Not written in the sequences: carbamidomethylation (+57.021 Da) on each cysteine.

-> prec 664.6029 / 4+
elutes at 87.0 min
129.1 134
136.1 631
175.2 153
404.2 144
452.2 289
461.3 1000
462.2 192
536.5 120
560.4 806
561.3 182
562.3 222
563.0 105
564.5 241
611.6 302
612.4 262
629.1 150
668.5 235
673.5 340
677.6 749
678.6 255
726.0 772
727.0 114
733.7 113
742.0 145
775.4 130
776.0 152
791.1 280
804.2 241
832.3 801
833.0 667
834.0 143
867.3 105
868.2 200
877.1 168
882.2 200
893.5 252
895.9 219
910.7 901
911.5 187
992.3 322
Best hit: GRLDSTGIDHAVIDVGGVGYLVGASAR
Confidence: 99%
PTMs: none; Monoisotopic mass: 2654.3776 Da; Bond coverage: 12 of 26; Protein match: Holliday junction branch migration protein RuvA (ruvA, A0ABU5LMN5); Measured neutral mass: 2654.382 Da; Stretches of unproven order: G1-A11, V12-I13, V15-G16, A24-A26
Marked peaks: Y immonium at 136.1, y1 at 175.2, y4 at 404.2, y5 at 461.3, y5+i at 462.2, b16^3 at 536.5, y6 at 560.4, y6+i at 561.3, b11^2 at 562.3, b13^2 at 668.5, y7 at 673.5, b14^2 at 726.0, b15^2 or b24^3 at 775.4, b16^2 or b25^3 at 804.2, b17^2 at 832.3, b18^2 at 882.2, y9 at 893.5, b19^2 at 910.7, b20^2 at 992.3

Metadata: The study's record names Rhizobium sp. Leaf68 and Sphingomonas sp. Leaf257. Digestion protease: trypsin. Instrument used: Orbitrap Fusion. Fragmentation used: HCD. Fragment m/z values are accurate only to about 0.5.